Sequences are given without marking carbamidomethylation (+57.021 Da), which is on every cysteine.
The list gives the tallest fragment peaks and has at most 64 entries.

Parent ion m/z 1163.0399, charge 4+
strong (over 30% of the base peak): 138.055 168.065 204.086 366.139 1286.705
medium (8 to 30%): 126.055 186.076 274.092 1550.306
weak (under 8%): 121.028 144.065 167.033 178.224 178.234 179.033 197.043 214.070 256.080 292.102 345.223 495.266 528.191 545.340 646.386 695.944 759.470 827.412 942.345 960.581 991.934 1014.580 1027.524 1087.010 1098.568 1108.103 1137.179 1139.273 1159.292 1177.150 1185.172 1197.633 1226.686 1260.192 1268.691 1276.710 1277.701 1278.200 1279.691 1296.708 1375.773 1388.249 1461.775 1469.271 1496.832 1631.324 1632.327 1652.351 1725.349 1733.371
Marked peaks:
345.223,y3 +GLR
545.340,y5 +SL
646.386,y6 +T
759.470,y7 +I
495.266,b4
827.412,b7 +GQF
1027.524,b9 +SL
1098.568,b10 +A
1197.633,b11 +V
1296.708,b12 +V
138.055,ox HexNAc fragment
144.065,ox HexNAc fragment
168.065,ox HexNAc-2H2O
186.076,ox HexNAc-H2O
204.086,ox HexNAc
274.092,ox NeuAc-H2O
292.102,ox NeuAc
366.139,ox HexHexNAc
528.191,ox Hex2HexNAc
1185.172,Y0^2+
1286.705,Y1^2+
1388.249,Y2^2+
1469.271,Y3^2+
1550.306,Y4^2+
1631.324,Y5^2+
Suggested sequence: TKQHGQFSLAVVSLN[Glycan:HexNAc5Hex6NeuAc1]ITSLGLR as its M+1 isotope
Confidence in the match: 0.90
Modifications: an N-glycan of composition HexNAc5Hex6NeuAc1 on N15 | Intensity explained: 85% | Bonds covered: 10 of 21 | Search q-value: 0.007 | Source protein: Epidermal growth factor receptor (EGFR, P00533) | Location: 430-451 | Order taken from the database: T1-H4, G5-F7, S8-L9, S13-N15, S18-L19, G20-R22

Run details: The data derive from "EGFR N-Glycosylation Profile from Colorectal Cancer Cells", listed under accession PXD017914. Taxon: Homo sapiens. Sample conditions: material: EGFR immunoprecipitate from colorectal cancer cells (in-gel digest); extract: EGFR immunoprecipitation, ~170 kDa gel band. The peptides come from proteins digested with trypsin. Acquired on Orbitrap Fusion with HCD.